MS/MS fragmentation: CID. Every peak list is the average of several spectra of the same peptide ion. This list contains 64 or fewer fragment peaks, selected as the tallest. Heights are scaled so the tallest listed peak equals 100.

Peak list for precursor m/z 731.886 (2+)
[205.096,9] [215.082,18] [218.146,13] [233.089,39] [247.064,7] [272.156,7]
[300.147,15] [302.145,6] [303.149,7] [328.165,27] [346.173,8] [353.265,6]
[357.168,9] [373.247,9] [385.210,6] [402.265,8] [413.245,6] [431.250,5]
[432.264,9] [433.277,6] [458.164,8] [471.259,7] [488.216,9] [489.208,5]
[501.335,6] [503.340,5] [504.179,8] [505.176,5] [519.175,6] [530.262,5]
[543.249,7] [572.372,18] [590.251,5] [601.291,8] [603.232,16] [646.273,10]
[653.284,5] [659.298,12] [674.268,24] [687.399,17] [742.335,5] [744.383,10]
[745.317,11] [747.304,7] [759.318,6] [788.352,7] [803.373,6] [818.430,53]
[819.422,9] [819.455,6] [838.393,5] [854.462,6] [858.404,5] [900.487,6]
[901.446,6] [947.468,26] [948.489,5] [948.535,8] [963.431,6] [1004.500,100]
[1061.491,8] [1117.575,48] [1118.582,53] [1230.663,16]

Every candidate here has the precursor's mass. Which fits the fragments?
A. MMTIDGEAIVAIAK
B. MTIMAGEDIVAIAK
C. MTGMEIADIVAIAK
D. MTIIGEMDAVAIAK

Choose D, MTIIGEMDAVAIAK.

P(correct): 0.99
Ion assignments: 205.10 -> a2; 215.08 -> b2-H2O; 218.15 -> y2; 233.09 -> b2; 300.15 -> IGE internal; 328.17 -> b3-H2O; 346.17 -> b3; 357.17 -> DAVA internal; 402.27 -> y4; 501.34 -> y5; 572.37 -> y6; 687.40 -> y7; 818.43 -> y8; 819.42 -> y8 13C; 947.47 -> y9; 1004.50 -> y10; 1061.49 -> b10; 1117.58 -> y11; 1118.58 -> y11 13C; 1230.66 -> y12